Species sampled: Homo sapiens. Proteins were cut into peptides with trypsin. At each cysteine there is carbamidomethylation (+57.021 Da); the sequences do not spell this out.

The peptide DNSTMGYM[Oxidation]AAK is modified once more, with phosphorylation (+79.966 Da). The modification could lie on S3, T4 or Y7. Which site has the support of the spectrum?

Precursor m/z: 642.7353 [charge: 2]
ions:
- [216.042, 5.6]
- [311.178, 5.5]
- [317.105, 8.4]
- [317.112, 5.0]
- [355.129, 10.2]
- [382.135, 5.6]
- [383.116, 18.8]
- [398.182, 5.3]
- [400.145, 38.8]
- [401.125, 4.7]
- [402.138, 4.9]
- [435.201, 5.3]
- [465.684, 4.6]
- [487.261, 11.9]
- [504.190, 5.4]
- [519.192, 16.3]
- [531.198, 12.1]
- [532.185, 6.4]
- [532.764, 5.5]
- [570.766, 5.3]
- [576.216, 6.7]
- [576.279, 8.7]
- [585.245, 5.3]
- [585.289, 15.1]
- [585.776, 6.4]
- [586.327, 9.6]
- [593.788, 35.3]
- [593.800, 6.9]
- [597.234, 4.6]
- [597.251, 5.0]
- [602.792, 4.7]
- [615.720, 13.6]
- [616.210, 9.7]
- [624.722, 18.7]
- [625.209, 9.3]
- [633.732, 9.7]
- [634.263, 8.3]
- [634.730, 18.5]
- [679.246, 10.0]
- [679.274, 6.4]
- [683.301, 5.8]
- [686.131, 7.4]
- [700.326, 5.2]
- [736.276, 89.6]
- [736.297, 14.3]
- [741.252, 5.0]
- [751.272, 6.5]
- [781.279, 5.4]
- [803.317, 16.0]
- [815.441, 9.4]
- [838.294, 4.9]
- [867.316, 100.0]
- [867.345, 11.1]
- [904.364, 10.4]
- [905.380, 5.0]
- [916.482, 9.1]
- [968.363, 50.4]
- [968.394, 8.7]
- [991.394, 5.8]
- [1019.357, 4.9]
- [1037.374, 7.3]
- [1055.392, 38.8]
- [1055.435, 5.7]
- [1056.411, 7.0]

The fragment evidence, y5 at 679.246, y6 at 736.276 and y7 at 867.316, agrees with Y7 but not with T4. Modification at Y7 explains y6 at 736.276, y7 at 867.316 and y8 at 968.363; modification at S3 does not. The position is Y7, as in DNSTMGY[Phospho]M[Oxidation]AAK.

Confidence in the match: 0.99
Assigned peaks: 216.042 (immonium Y(ph)) | 317.112 (b3) | 400.145 (b4-H2O) | 401.125 (b4-NH3) | 519.192 (y9-H2O²⁺) | 576.216 (y10-H2O²⁺) | 633.732 (parent-H2O²⁺) | 679.246 (y5) | 736.276 (y6) | 803.317 (y7-CH4SO) | 867.316 (y7) | 904.364 (y8-CH4SO) | 968.363 (y8) | 991.394 (y9-CH4SO) | 1037.374 (y9-H2O) | 1055.392 (y9)